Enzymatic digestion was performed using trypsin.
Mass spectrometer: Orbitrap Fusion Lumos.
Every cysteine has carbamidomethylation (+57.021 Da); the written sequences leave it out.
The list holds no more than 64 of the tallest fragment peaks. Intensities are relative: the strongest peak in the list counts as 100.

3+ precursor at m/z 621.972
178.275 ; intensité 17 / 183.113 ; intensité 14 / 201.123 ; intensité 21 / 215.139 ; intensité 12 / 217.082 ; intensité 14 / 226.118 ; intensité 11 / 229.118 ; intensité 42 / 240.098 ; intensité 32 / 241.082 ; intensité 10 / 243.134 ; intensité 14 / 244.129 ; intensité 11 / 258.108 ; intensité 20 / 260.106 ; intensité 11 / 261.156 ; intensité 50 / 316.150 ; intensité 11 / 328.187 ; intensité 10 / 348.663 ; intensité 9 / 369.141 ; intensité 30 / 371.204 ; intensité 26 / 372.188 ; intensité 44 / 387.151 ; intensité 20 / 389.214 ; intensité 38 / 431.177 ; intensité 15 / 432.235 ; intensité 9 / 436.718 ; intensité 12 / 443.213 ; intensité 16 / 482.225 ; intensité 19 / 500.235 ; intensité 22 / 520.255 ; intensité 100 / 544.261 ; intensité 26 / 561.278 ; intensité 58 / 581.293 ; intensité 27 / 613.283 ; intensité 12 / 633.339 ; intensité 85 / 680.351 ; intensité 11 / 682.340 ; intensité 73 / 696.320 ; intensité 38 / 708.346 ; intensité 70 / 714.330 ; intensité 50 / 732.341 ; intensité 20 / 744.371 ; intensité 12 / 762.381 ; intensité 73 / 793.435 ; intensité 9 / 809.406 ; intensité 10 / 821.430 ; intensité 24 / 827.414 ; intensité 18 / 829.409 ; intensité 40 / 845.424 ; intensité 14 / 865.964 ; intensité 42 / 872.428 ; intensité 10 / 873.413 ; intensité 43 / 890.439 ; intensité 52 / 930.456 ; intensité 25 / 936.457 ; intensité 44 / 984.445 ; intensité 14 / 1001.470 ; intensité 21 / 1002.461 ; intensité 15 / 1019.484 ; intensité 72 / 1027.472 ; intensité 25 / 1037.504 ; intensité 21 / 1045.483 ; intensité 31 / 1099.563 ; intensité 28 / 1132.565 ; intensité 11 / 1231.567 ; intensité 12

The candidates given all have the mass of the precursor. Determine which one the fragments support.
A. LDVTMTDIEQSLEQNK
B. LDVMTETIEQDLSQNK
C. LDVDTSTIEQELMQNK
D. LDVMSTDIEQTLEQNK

C - LDVDTSTIEQELMQNK.

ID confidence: 99%
Marked peaks:
a2 201.12
internal TI 215.14
internal DT 217.08
b2 229.12
internal EQ-H2O 240.10
internal IE 243.13
y2-NH3 244.13
internal EQ 258.11
internal MQ 260.11
y2 261.16
internal VDT 316.15
b3 328.19
internal EQE-H2O 369.14
y3-H2O 371.20
y3-NH3 372.19
internal EQE 387.15
y3 389.21
internal DVDT 431.18
y7-H2O(2+) 436.72
b4 443.21
internal IEQE 500.24
y4 520.26
b5 544.26
b6-H2O 613.28
y5 633.34
b7-H2O 714.33
b7 732.34
y6-H2O 744.37
y6 762.38
b8-H2O 827.41
b8 845.42
y7-H2O 872.43
y7-NH3 873.41
y7 890.44
y8-H2O 1001.47
y8-NH3 1002.46
y8 1019.48
y9 1132.57
b11 1231.57